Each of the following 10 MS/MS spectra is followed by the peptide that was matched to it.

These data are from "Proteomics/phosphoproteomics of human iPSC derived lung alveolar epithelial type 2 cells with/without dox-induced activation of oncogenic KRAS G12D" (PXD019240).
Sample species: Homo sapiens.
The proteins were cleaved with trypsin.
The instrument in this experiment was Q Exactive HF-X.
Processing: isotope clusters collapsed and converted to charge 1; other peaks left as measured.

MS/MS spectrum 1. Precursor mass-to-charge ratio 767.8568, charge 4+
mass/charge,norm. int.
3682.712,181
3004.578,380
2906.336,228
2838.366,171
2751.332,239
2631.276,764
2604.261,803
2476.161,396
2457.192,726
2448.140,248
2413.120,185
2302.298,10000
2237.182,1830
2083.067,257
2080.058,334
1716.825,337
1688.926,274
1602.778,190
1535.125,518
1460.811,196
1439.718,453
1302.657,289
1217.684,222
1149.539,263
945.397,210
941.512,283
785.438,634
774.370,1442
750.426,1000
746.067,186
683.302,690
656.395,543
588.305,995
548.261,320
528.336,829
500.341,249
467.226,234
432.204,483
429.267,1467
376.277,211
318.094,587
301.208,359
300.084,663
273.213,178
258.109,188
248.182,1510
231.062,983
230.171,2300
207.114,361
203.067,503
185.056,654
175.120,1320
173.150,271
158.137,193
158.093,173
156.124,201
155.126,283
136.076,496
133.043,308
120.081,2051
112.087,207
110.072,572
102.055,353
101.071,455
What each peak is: 175.120 = y1+, 467.226 = y3+, 683.302 = y5+, 945.397 = y7+, 1302.657 = y8+, 1439.718 = y9+, 1602.778 = y10+, 1716.825 = y11+, 158.093 = y1-NH3+, 102.055 = imm. E, 110.072 = imm. H, 112.087 = imm. R-NH3, 120.081 = imm. F, 136.076 = imm. Y, 230.171 = intact tag
First choice: (tmt)-DDSFFGETSHNYHK(tmt)FDSEYER (90%)
PTMs: a TMT 6/10/11-plex tag on the N-terminus and a TMT 6/10/11-plex tag on K14; Chemical formula: C131[13C]8H192N32[15N]2O45; Intensity explained: 22%; Bond coverage: 8 of 20

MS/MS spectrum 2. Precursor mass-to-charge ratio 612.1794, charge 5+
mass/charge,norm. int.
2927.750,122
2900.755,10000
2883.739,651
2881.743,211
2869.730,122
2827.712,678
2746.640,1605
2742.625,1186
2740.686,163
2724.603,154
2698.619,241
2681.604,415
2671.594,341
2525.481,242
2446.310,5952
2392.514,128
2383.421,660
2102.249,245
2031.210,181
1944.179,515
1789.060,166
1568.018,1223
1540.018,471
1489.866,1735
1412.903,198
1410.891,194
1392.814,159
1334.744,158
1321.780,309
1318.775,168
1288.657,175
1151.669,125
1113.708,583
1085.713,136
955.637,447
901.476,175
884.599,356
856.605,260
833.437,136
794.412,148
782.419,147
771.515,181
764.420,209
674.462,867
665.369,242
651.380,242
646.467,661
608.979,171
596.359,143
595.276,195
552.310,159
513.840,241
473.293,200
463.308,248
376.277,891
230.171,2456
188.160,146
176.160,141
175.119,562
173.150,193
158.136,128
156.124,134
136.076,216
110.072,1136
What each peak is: 376.277 = y1+, 665.369 = y4+, 794.412 = y5+, 1151.669 = y6+, 1321.780 = y8+, 1392.814 = y9+, 1489.866 = y10+, 1944.179 = y12+, 2031.210 = y13+, 2102.249 = y14+, 2383.421 = y17+, 2740.686 = y18+, 674.462 = b2+, 771.515 = b3+, 884.599 = b4+, 955.637 = b5+, 513.840 = b6++, 1113.708 = b7+, 1568.018 = b9+, 2392.514 = b15+, 2681.604 = b18+, 473.293 = y2-H2O+, 646.467 = a2+, 856.605 = a4+, 1085.713 = a7+, 1540.018 = a9+, 230.171 = intact tag
First choice: (tmt)-SK(tmt)PLAASPK(tmt)PAGLK(tmt)ESSDK(tmt) (99%)
PTMs: a TMT 6/10/11-plex tag on the N-terminus, a TMT 6/10/11-plex tag on K2, a TMT 6/10/11-plex tag on K9, a TMT 6/10/11-plex tag on K14 and a TMT 6/10/11-plex tag on K19; Chemical formula: C123[13C]20H243N28[15N]5O38; Intensity explained: 34%; Bond coverage: 14 of 18

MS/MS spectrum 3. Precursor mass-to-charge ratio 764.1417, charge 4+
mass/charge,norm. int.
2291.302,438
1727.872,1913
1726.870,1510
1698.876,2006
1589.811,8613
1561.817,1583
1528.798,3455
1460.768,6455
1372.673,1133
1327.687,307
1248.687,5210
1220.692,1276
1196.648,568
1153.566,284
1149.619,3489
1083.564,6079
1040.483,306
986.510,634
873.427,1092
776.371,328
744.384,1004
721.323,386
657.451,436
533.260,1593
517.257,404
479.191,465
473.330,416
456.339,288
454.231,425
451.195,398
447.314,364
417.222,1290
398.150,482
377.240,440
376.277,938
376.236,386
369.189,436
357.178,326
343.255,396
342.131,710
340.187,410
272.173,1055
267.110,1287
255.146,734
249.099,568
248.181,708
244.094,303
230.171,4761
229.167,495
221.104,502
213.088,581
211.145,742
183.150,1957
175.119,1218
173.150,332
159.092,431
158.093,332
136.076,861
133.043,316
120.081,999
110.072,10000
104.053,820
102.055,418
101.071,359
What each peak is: 175.119 = y1+, 272.173 = y2+, 517.257 = y4+, 744.384 = y6+, 873.427 = y7+, 986.510 = y8+, 1083.564 = y9+, 1196.648 = y10+, 1327.687 = y11+, 533.260 = b3+, 721.323 = b5+, 1149.619 = b7+, 1248.687 = b8+, 1460.768 = b10+, 1589.811 = b11+, 1726.870 = b12+, 158.093 = y1-NH3+, 255.146 = y2-NH3+, 369.189 = y3-NH3+, 1220.692 = a8+, 1561.817 = a11+, 1698.876 = a12+, 183.150 = IP-CO internal, 211.145 = IP internal, 213.088 = PD internal, 244.094 = EN internal, 249.099 = EH-H2O internal, 267.110 = EH internal, 340.187 = PIE internal, 342.131 = PDE internal, 357.178 = IEN internal, 398.150 = EHM internal, 454.231 = PIEN internal, 479.191 = PDEH internal, 102.055 = imm. E, 104.053 = imm. M, 110.072 = imm. H, 230.171 = intact tag, 1727.872 = b12+ 13C
First choice: (tmt)-GMDMGAK(tmt)VPDEHMIPIENLMNPR (99%)
PTMs: a TMT 6/10/11-plex tag on the N-terminus and a TMT 6/10/11-plex tag on K7; Chemical formula: C125[13C]8H219N33[15N]2O38S4; Intensity explained: 82%; Bond coverage: 15 of 22

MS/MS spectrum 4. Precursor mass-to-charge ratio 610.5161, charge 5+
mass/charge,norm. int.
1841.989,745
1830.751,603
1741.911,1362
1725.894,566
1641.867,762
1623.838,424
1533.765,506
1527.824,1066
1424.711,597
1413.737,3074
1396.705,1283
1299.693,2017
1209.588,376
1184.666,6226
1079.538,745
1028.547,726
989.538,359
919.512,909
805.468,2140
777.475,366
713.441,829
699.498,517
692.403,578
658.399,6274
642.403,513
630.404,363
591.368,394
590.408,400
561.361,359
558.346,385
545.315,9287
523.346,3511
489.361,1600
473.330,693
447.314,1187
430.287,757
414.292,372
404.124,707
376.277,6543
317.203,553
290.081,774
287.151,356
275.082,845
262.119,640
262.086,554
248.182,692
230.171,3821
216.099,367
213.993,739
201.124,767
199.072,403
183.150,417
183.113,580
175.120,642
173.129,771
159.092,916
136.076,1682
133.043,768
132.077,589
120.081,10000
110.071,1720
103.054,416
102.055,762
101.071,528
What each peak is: 376.277 = y1+, 523.346 = y2+, 1184.666 = y7+, 1299.693 = y8+, 1413.737 = y9+, 1741.911 = y12+, 317.203 = b1+, 430.287 = b2+, 545.315 = b3+, 658.399 = b4+, 805.468 = b5+, 919.512 = b6+, 1079.538 = b7+, 1396.705 = y9-NH3+, 1623.838 = y11-NH3+, 630.404 = a4+, 777.475 = a5+, 173.129 = VT-CO internal, 183.113 = VT-H2O internal, 201.124 = VT internal, 216.099 = TN internal, 262.086 = C(cam)E-CO internal, 262.119 = FN internal, 275.082 = NC(cam) internal, 290.081 = C(cam)E internal, 404.124 = NC(cam)E internal, 102.055 = imm. E, 120.081 = imm. F, 133.043 = imm. C(cam), 136.076 = imm. Y, 230.171 = intact tag
First choice: (tmt)-SLDLFNC(cam)EVTNLNDYRENVFK(tmt) (99%)
PTMs: a TMT 6/10/11-plex tag on the N-terminus, carbamidomethylation on C7 and a TMT 6/10/11-plex tag on K21; Chemical formula: C129[13C]8H212N32[15N]2O42S; Intensity explained: 76%; Bond coverage: 13 of 20

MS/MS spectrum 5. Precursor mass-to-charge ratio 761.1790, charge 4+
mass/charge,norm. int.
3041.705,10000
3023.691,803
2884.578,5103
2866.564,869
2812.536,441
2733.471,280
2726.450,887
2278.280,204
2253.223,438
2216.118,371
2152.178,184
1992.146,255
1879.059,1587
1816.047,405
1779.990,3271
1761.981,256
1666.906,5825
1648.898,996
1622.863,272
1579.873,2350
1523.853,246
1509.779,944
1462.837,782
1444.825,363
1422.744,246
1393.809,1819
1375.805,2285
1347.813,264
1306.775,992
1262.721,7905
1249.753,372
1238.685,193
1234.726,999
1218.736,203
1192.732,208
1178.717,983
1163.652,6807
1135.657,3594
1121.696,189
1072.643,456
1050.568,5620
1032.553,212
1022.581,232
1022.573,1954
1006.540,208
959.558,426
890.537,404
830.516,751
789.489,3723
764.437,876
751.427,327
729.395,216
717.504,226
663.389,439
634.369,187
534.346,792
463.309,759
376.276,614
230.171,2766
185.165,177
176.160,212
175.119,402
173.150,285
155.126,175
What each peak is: 376.276 = y1+, 463.309 = y2+, 534.346 = y3+, 663.389 = y4+, 764.437 = y5+, 1121.696 = y6+, 1178.717 = y7+, 1249.753 = y8+, 1306.775 = y9+, 1393.809 = y10+, 1579.873 = y12+, 1666.906 = y13+, 1779.990 = y14+, 1879.059 = y15+, 1992.146 = y16+, 2152.178 = y17+, 2253.223 = y18+, 789.489 = b3+, 890.537 = b4+, 1050.568 = b5+, 1163.652 = b6+, 1262.721 = b7+, 1375.805 = b8+, 1462.837 = b9+, 1648.898 = b11+, 2278.280 = b16+, 1761.981 = y14-H2O+, 1032.553 = b5-H2O+, 1444.825 = b9-H2O+, 751.427 = b10-H2O++, 1022.573 = a5+, 1135.657 = a6+, 1234.726 = a7+, 1347.813 = a8+, 3041.705 = precursor+, 230.171 = intact tag
First choice: (tmt)-SK(tmt)DTC(cam)IVISGESGAGK(tmt)TEASK(tmt) (99%)
PTMs: a TMT 6/10/11-plex tag on the N-terminus, a TMT 6/10/11-plex tag on K2, carbamidomethylation on C5, a TMT 6/10/11-plex tag on K16 and a TMT 6/10/11-plex tag on K21; Chemical formula: C118[13C]16H229N29[15N]4O43S; Intensity explained: 82%; Bond coverage: 17 of 20

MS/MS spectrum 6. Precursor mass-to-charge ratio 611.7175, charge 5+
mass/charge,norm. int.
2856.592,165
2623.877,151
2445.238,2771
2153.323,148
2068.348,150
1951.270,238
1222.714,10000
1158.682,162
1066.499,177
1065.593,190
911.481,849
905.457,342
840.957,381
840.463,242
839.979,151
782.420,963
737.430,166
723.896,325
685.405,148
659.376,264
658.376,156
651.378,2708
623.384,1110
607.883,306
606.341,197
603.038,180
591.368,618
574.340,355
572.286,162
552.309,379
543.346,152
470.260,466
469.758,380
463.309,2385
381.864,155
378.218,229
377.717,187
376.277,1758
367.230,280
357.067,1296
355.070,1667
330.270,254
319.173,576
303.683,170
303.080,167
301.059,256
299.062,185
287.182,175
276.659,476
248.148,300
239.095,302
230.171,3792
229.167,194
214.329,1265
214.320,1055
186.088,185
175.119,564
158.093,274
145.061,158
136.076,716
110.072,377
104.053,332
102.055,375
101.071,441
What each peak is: 376.277 = y1+, 463.309 = y2+, 591.368 = y3+, 367.230 = b1+, 248.148 = b2++, 552.309 = b3+, 276.659 = b3++, 651.378 = b4+, 782.420 = b5+, 469.758 = b7++, 574.340 = y3-NH3+, 287.182 = y3-H2O++, 623.384 = a4+, 543.346 = GQK(tmt) internal, 658.376 = GQK(tmt)D internal, 101.071 = imm. Q, 102.055 = imm. E, 104.053 = imm. M, 110.072 = imm. H, 136.076 = imm. Y, 230.171 = intact tag
First choice: (tmt)-HQGVMVGM(ox)GQK(tmt)DSYVGDEAQSK(tmt) (90%)
PTMs: a TMT 6/10/11-plex tag on the N-terminus, oxidation on M8, a TMT 6/10/11-plex tag on K11 and a TMT 6/10/11-plex tag on K22; Chemical formula: C121[13C]12H215N32[15N]3O42S2; Intensity explained: 40%; Bond coverage: 9 of 21

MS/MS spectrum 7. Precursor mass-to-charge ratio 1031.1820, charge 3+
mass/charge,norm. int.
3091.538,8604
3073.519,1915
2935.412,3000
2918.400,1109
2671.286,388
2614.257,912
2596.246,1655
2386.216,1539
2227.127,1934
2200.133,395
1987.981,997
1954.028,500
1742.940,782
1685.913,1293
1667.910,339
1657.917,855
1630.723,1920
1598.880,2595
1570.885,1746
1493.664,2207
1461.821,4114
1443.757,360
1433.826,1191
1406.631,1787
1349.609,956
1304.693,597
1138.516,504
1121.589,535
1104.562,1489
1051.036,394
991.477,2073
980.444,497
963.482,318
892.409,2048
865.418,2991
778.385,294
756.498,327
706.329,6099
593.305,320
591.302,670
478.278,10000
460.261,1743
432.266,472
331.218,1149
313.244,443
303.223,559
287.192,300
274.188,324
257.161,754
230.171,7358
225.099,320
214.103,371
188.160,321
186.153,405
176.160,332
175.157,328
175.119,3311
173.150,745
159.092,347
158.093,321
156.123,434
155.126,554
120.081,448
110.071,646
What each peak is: 175.119 = y1+, 274.188 = y2+, 478.278 = y4+, 593.305 = y5+, 778.385 = y7+, 865.418 = y8+, 980.444 = y9+, 1138.516 = y11+, 1349.609 = y13+, 1406.631 = y14+, 1493.664 = y15+, 1630.723 = y16+, 1987.981 = y17+, 1051.036 = y18++, 2200.133 = y19+, 2386.216 = y20+, 331.218 = b1+, 460.261 = b2+, 591.302 = b3+, 706.329 = b4+, 892.409 = b5+, 991.477 = b6+, 1104.562 = b7+, 1461.821 = b8+, 1598.880 = b9+, 1685.913 = b10+, 1742.940 = b11+, 1954.028 = b13+, 2227.127 = b16+, 2614.257 = b20+, 2671.286 = b21+, 158.093 = y1-NH3+, 257.161 = y2-NH3+, 1667.910 = b10-H2O+, 2596.246 = b20-H2O+, 303.223 = a1+, 432.266 = a2+, 963.482 = a6+, 1433.826 = a8+, 1570.885 = a9+, 1657.917 = a10+, 3091.538 = precursor+, 225.099 = HS internal, 756.498 = WVLK(tmt) internal, 110.071 = imm. H, 120.081 = imm. F, 159.092 = imm. W, 230.171 = intact tag
First choice: (tmt)-TEMDWVLK(tmt)HSGPNSADSANDGFVR (99%)
PTMs: a TMT 6/10/11-plex tag on the N-terminus and a TMT 6/10/11-plex tag on K8; Chemical formula: C128[13C]8H209N35[15N]2O43S; Intensity explained: 88%; Bond coverage: 20 of 23

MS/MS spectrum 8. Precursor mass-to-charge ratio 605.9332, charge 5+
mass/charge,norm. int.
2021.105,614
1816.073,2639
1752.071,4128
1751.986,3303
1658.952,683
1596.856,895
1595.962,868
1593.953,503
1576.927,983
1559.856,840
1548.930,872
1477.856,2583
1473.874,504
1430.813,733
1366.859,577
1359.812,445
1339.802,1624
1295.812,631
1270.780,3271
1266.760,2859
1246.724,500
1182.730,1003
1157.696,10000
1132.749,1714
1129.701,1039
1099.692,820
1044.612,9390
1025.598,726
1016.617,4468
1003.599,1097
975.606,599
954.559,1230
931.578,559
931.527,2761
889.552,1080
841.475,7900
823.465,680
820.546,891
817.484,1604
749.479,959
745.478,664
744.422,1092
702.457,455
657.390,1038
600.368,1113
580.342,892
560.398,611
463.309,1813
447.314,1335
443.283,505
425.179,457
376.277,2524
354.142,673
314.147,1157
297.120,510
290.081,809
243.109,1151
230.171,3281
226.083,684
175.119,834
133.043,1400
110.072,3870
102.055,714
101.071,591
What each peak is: 376.277 = y1+, 463.309 = y2+, 600.368 = y3+, 657.390 = y4+, 744.422 = y5+, 841.475 = y6+, 954.559 = y7+, 1025.598 = y8+, 702.457 = b2+, 817.484 = b3+, 931.527 = b5+, 1044.612 = b6+, 1157.696 = b7+, 1270.780 = b8+, 1430.813 = b9+, 1559.856 = b10+, 823.465 = y6-H2O+, 1016.617 = a6+, 1129.701 = a7+, 243.109 = QN internal, 290.081 = C(cam)E internal, 314.147 = AQN internal, 101.071 = imm. Q, 102.055 = imm. E, 110.072 = imm. H, 133.043 = imm. C(cam), 230.171 = intact tag
First choice: (tmt)-K(tmt)DDGGIIIC(cam)EAQNQALPSGHSK(tmt) (99%)
PTMs: a TMT 6/10/11-plex tag on the N-terminus, a TMT 6/10/11-plex tag on K1, carbamidomethylation on C9 and a TMT 6/10/11-plex tag on K22; Chemical formula: C121[13C]12H220N33[15N]3O41S; Intensity explained: 61%; Bond coverage: 16 of 21

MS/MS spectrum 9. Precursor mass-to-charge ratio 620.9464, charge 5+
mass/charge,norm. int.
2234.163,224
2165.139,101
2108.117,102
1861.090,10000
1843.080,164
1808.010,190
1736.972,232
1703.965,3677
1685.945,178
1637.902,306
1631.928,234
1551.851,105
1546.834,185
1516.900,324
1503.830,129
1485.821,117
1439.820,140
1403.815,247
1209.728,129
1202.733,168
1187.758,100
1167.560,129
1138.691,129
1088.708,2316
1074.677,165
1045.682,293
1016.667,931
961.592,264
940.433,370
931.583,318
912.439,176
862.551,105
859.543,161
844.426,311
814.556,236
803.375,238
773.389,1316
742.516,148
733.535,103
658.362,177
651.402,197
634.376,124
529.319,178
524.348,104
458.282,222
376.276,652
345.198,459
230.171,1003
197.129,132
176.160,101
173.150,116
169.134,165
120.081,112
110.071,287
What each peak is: 376.276 = y1+, 651.402 = y3+, 803.375 = b5+, 940.433 = b6+, 1167.560 = b8+, 1637.902 = b10+, 1736.972 = b11+, 1808.010 = b12+, 2108.117 = b15+, 2165.139 = b16+, 634.376 = y3-NH3+, 2234.163 = b17-H2O+, 912.439 = a6+, 110.071 = imm. H, 120.081 = imm. F, 230.171 = intact tag
First choice: (tmt)-TENNDHINLK(tmt)VAGQDGSVVQFK(tmt) (90%)
PTMs: a TMT 6/10/11-plex tag on the N-terminus, a TMT 6/10/11-plex tag on K10 and a TMT 6/10/11-plex tag on K22; Chemical formula: C127[13C]12H225N34[15N]3O42; Intensity explained: 15%; Bond coverage: 10 of 21

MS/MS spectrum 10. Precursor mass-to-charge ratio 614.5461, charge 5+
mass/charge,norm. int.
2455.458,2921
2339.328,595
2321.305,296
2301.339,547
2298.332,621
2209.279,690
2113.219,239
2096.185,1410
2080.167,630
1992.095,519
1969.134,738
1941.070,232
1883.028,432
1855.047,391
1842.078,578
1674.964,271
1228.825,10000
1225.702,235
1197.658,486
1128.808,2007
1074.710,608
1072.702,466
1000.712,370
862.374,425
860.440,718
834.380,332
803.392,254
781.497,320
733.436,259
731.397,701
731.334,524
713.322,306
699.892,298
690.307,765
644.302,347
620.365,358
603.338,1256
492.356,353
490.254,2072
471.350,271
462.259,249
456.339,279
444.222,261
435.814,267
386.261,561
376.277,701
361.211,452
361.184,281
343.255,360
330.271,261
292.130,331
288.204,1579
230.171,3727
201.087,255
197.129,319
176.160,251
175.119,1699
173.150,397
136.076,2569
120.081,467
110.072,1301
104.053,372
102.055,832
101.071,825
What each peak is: 175.119 = y1+, 361.184 = y3+, 690.307 = y6+, 803.392 = y7+, 1855.047 = y12+, 2096.185 = y14+, 2209.279 = y15+, 361.211 = b1+, 490.254 = b2+, 603.338 = b3+, 731.397 = b4+, 860.440 = b5+, 2321.305 = y16-NH3+, 462.259 = a2+, 101.071 = imm. Q, 102.055 = imm. E, 104.053 = imm. M, 110.072 = imm. H, 230.171 = intact tag
First choice: (tmt)-MELQEIQLK(tmt)EAK(tmt)HIAEEADR (99%)
PTMs: a TMT 6/10/11-plex tag on the N-terminus, a TMT 6/10/11-plex tag on K9 and a TMT 6/10/11-plex tag on K12; Chemical formula: C125[13C]12H229N32[15N]3O41S; Intensity explained: 34%; Bond coverage: 11 of 19